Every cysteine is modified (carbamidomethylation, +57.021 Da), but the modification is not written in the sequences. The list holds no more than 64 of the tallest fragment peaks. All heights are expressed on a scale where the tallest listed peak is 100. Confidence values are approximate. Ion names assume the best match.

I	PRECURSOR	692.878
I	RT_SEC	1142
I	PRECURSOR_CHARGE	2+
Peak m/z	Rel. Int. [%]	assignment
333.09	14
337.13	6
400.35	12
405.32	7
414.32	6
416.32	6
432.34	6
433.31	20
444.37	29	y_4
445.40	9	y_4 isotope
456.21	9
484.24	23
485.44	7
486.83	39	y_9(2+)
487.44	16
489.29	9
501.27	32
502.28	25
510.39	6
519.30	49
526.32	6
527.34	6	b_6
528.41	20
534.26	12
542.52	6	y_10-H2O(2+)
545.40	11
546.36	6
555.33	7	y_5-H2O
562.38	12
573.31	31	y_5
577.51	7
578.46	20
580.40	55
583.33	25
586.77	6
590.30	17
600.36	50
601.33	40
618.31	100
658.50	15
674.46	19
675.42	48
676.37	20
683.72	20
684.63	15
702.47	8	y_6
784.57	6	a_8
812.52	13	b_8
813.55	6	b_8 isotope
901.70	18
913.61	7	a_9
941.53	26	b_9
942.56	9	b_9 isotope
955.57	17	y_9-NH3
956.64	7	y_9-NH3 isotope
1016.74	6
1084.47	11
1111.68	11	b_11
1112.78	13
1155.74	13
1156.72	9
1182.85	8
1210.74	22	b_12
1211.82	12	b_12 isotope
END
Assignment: VLAEGGREEGIVR
Reliability: moderate
Could also be: VLAEGGREEGLVR, very weak
Leucine and isoleucine cannot be told apart here.
Measured neutral mass: 1383.741 Da

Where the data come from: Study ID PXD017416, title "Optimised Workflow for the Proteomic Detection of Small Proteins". The sample analysed here came from Bacillus subtilis subsp. subtilis str. 168. Conditions of this sample: strain: 168 trp+; material: cells (intracellular proteins); extract: Arg-C digest; method: LTQ Orbitrap Elite, CID. Fragmentation = CID. Low-resolution MS/MS; allow 0.5 m/z on fragment masses.